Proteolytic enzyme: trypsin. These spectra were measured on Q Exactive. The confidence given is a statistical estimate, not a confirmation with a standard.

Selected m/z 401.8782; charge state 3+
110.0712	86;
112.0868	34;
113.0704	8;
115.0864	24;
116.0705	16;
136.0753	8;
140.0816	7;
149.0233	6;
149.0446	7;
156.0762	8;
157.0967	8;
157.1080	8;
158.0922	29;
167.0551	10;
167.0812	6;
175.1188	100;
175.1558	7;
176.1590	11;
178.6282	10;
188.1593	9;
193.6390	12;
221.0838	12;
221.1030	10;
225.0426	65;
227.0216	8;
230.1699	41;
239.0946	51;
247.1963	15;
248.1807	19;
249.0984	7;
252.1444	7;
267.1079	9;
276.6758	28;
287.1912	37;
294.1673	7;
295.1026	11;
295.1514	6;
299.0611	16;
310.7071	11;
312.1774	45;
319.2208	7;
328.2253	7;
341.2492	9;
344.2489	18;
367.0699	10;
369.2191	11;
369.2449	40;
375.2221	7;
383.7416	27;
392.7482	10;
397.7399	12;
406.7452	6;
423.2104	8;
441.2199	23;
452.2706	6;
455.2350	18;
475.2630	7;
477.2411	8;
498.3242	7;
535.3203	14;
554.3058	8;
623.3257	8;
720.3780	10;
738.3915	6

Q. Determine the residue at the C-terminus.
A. Arginine, i.e. R.

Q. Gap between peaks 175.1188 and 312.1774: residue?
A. The spacing of 137.0586 matches histidine (H), whose residue mass is 137.0589.

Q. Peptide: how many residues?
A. It contains 7 residues.

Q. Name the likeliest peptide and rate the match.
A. [TMT6plex]-RPS[Phospho]LEHR
Certainty: 99%

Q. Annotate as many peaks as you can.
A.
mz,ion
110.0712,immonium H
112.0868,immonium R-NH3
157.1080,y1-H2O
158.0922,y1-NH3
175.1188,y1
193.6390,b1++
230.1699,cleaved tag
276.6758,b3-H3PO4++
294.1673,y2-H2O
295.1514,y2-NH3
312.1774,y2
369.2191,parent-H3PO4+++
397.7399,b5-H3PO4++
423.2104,y3-H2O
441.2199,y3
554.3058,y4
623.3257,y5-H3PO4
720.3780,y6-H3PO4

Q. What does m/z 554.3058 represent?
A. m/z 554.3058 = y4; the last 4 residues (LEHR), charge 1+.